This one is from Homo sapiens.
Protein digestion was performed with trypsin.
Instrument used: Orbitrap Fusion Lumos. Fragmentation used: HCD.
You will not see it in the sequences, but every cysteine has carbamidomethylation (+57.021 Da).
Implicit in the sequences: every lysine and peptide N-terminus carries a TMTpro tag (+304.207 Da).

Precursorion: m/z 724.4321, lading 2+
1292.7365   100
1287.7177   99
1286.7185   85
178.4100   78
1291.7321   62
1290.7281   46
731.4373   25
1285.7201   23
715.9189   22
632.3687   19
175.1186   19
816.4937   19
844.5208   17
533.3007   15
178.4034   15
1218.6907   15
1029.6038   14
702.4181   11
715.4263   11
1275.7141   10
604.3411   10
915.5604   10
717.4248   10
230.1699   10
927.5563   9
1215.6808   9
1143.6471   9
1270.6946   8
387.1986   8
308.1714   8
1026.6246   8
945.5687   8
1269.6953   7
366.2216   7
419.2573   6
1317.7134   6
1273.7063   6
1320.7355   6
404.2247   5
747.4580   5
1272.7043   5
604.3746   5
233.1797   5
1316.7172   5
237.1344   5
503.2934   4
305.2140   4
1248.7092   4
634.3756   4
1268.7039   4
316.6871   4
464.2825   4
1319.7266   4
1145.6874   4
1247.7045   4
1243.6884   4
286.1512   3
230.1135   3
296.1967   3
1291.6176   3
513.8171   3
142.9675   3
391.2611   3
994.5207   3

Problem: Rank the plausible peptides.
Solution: NNVVITVTQR
ID confidence: very strong

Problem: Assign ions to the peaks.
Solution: 175.1186 y1, 286.1512 y2-NH3, 305.2140 intact tag, 387.1986 y3-NH3, 391.2611 a1, 404.2247 y3, 419.2573 b1, 503.2934 y4, 533.3007 b2, 604.3411 y5, 604.3746 a3, 632.3687 b3, 715.4263 precursor-H2O^2, 715.9189 precursor-NH3^2, 717.4248 y6, 731.4373 b4, 816.4937 y7, 844.5208 b5, 915.5604 y8, 927.5563 b6-H2O, 945.5687 b6, 1026.6246 b7-H2O, 1029.6038 y9, 1145.6874 b8

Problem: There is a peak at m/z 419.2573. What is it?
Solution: m/z 419.2573 corresponds to b1, i.e. the first residue (N), charge 1+.

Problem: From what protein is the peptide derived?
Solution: CD109 antigen (CD109, Q6YHK3), residues 387 to 396.

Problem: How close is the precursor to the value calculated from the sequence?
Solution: The error is +1.2 ppm, given a calculated m/z of 724.4312.